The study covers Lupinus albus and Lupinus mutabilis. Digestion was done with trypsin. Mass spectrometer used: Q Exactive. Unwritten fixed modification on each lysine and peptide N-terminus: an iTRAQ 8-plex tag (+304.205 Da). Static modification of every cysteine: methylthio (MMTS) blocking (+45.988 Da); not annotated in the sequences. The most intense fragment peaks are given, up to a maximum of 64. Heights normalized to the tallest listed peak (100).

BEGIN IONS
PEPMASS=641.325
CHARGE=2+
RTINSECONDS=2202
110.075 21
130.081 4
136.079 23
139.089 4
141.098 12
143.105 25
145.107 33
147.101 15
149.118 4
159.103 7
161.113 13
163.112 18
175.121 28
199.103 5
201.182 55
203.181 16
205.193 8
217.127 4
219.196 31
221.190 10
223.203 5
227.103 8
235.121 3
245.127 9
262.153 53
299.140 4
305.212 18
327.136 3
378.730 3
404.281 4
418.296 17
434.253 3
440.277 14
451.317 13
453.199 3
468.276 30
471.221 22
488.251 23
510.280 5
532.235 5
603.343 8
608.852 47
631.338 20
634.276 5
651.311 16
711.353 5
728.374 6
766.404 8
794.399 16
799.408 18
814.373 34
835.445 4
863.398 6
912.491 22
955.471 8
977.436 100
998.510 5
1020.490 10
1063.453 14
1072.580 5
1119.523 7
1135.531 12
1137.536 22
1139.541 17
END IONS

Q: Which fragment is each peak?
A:
136.08	imm Y
175.12	y1
245.13	y2-17
262.15	y2
305.21	cleaved tag
440.28	a1
468.28	b1
471.22	y4-17
488.25	y4
603.34	a2
631.34	b2
634.28	y5-17
651.31	y5
766.40	a3
794.40	b3
814.37	y6
1020.49	b5

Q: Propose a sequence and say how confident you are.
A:
#1 YYYPESR, 99%

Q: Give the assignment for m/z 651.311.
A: The peak at m/z 651.311 comes from y5, that is, the last 5 residues (YPESR), charge 1+.

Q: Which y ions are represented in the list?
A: y1, y2, y4, y5 and y6.